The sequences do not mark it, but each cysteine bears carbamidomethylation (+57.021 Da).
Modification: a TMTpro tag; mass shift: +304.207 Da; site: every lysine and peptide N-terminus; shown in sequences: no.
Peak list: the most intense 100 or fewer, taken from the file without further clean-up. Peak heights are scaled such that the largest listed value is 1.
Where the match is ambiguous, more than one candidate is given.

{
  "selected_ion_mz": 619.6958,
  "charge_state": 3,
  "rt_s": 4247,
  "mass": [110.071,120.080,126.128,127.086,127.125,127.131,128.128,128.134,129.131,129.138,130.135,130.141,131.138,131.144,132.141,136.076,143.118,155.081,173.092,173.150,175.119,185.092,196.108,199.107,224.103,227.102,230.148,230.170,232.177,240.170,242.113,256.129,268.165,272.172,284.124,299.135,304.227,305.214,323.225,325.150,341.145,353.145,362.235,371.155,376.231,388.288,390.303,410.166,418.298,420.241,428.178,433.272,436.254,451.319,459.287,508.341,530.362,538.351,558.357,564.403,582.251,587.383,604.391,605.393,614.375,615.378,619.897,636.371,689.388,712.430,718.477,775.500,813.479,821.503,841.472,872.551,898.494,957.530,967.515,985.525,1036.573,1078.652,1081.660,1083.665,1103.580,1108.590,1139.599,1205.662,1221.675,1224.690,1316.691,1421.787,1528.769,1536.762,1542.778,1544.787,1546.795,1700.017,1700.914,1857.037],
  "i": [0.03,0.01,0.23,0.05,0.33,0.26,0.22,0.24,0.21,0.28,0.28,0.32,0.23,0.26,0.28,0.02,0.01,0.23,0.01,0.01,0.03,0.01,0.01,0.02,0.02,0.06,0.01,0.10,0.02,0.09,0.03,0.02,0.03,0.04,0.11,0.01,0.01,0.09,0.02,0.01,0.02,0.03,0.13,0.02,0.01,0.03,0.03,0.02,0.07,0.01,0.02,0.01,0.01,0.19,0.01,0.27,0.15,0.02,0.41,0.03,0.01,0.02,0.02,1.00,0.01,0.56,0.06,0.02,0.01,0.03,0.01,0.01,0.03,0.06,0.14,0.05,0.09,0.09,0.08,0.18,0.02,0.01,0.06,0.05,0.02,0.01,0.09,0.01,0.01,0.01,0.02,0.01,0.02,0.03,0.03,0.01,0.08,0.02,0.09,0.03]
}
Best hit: GPVGPEGSPGIPGK, probability 99%
Molecular formula: C71[13C]14H139N17[15N]4O24
Cleavages seen: 13 of 13
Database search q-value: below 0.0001
Taxon: Mus musculus
Peaks accounted for: reporter ion 126.128, int GP-CO 127.086, reporter ion 127.125, reporter ion 127.131, reporter ion 128.128, reporter ion 128.134, reporter ion 129.131, reporter ion 129.138, reporter ion 130.135, reporter ion 130.141, reporter ion 131.138, reporter ion 131.144, reporter ion 132.141, int GP 155.081, int SP 185.092, int PE-CO 199.107, int GSP-H2O 224.103, int PE 227.102, int GSP 242.113, int PGI 268.165, int GPE 284.124, int GSPG 299.135, cleaved tag 305.214, int GPEG 341.145, b1 362.235, int PEGS 371.155, y1 451.319, b2 459.287, y2 508.341, a3 530.362, b3 558.357, y3-H2O 587.383, y3 605.393, b4 615.378, b5 712.430, y4 718.477, y5 775.500, a6 813.479, b6 841.472, y6 872.551, b7 898.494, a8 957.530, b8-H2O 967.515, b8 985.525, b10 1139.599, y10-H2O 1224.690
Apparently also in the isolation window: MSLIEEEGGKR/3 at m/z 619.68, with y1 175.119, b3 636.371, y7 1108.590, y8 1221.675, y10 1421.787

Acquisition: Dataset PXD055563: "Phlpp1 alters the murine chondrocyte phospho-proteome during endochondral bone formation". Source organism: Mus musculus. The proteins were cleaved with trypsin. Tandem mass spectra were obtained on Orbitrap Fusion Lumos.